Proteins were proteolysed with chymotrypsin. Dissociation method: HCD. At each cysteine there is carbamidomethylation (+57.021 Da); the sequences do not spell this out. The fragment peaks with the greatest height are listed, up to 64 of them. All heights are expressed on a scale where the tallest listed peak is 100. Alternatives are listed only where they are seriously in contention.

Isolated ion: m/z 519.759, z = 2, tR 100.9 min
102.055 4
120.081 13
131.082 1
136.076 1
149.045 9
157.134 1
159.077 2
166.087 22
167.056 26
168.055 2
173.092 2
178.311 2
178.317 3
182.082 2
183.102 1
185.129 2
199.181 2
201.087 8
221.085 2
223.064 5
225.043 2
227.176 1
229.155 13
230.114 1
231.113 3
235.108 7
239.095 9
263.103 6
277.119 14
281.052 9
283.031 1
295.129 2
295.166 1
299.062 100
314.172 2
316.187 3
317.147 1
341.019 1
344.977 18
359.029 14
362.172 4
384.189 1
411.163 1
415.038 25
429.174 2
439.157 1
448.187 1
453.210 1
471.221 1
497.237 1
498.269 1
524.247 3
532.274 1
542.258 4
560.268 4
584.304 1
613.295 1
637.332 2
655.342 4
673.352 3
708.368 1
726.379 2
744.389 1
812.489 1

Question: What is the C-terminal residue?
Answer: F (phenylalanine).

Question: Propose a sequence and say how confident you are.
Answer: ASGGSSILAEF
Conf.: firm, 99%

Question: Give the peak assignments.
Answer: 166.09 -> y1, 295.13 -> y2, 159.08 -> b2, 560.27 -> b7, 673.35 -> b8, 744.39 -> b9, 277.12 -> y2-H2O, 429.17 -> b6-H2O, 542.26 -> b7-H2O, 655.34 -> b8-H2O, 726.38 -> b9-H2O, 131.08 -> a2, 532.27 -> a7, 102.06 -> imm(E), 120.08 -> imm(F)

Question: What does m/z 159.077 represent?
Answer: That peak, m/z 159.077, is b2: the first 2 residues (AS), charge 1+.